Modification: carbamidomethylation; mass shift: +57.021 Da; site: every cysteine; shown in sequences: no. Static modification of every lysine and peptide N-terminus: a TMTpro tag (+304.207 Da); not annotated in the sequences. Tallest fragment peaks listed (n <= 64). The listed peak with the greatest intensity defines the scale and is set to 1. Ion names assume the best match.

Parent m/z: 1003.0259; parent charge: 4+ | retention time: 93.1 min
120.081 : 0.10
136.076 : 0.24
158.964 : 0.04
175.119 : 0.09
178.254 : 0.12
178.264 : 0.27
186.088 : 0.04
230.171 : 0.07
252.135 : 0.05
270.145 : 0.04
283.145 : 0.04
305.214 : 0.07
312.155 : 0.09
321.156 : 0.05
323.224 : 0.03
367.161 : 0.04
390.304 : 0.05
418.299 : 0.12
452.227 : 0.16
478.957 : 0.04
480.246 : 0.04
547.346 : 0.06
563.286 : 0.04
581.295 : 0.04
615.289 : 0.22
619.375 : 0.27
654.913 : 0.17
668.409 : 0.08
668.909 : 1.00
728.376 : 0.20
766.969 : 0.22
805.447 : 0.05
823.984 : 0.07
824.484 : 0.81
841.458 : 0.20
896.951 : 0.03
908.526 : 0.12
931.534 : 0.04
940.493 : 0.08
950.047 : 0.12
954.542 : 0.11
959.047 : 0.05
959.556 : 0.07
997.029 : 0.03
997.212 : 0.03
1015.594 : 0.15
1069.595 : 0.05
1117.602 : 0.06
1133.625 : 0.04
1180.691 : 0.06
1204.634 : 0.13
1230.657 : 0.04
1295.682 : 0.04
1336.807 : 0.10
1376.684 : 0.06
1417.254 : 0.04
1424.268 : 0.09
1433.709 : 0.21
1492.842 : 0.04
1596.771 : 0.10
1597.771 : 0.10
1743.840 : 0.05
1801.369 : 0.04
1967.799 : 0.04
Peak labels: nothing assigned
Putative IDs: no peptide assigned
Observed mass: 4008.074 Da

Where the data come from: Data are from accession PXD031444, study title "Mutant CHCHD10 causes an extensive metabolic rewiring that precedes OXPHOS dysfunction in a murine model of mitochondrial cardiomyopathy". The analysed material came from Mus musculus. The sample: material: heart. The sample was digested using trypsin. MS2 spectra: HCD, acquired on Orbitrap Fusion Lumos.